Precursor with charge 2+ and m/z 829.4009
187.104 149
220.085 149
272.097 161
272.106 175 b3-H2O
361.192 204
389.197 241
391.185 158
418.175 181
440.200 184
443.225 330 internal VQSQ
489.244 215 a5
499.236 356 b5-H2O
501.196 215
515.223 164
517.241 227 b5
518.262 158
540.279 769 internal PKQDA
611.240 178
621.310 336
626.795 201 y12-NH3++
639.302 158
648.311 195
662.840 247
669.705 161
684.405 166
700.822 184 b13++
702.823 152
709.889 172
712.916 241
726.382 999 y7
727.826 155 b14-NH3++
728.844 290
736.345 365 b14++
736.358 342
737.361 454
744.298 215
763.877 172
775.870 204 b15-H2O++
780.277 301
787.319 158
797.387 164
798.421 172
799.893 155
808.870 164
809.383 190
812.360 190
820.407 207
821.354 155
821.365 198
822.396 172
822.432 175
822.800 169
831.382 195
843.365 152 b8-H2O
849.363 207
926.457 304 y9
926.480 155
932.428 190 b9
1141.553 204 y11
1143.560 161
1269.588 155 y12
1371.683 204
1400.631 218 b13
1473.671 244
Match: ASMVQSQEAPKQDAPA
Match probability: 90%
Alternatives: none close
Modifications: none | Calculated mass: 1656.7777 Da | Share of listed intensity explained: 37% | Cleavages seen: 6 of 15 | Organism: Mus musculus | Measured neutral mass: 1656.787 Da | Order not fixed by the main ion series: A1-V4, S6-Q7, E8-A9, P10-D13, P15-A16

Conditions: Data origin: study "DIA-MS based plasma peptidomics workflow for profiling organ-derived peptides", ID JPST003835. In terms of species, the sample is from Mus musculus. Endogenous peptide extraction from mouse plasma (6 µL equivalent) and organs (400 µg equivalent); timsTOF HT LC-MS with DDA and DIA acquisition; some liver DDA runs compare precursor charge ranges 1-5 and 2-5. Sample details: material: pancreas; extract: endogenous peptide extract. Digestion: none; peptides measured without protease treatment. Measured on timsTOF HT.